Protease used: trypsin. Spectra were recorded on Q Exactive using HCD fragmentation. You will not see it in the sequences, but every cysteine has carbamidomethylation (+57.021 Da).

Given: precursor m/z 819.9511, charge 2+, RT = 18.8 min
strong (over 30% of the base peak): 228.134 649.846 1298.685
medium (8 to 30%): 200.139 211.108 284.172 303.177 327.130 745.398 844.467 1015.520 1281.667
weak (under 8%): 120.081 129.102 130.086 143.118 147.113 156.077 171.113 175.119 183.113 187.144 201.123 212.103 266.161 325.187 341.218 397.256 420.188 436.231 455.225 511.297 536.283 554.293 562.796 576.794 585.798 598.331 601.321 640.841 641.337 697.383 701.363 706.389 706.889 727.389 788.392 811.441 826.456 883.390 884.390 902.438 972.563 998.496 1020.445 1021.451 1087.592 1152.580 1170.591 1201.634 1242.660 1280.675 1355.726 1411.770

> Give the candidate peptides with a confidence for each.
1. LNIPNDKVFSNLHK - 0.99

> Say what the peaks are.
mz,ion
120.081,immonium F
129.102,y1-H2O
130.086,y1-NH3
147.113,y1
200.139,a2
211.108,b2-NH3
212.103,PN internal
228.134,b2
266.161,y2-H2O
284.172,y2
325.187,NIP internal
327.130,PND internal
341.218,b3
397.256,y3
455.225,PNDK internal
511.297,y4
554.293,PNDKV internal
598.331,y5
601.321,y10 2+
640.841,y11-H2O 2+
641.337,y11-NH3 2+
649.846,y11 2+
697.383,y12-H2O 2+
701.363,PNDKVF internal
706.389,y12 2+
706.889,y12 2+ M+1
727.389,y6-H2O
745.398,y6
811.441,precursor-NH3 2+
826.456,y7-H2O
844.467,y7
972.563,y8
1087.592,y9
1201.634,y10
1280.675,y11-H2O
1281.667,y11-NH3
1298.685,y11
1355.726,b12
1411.770,y12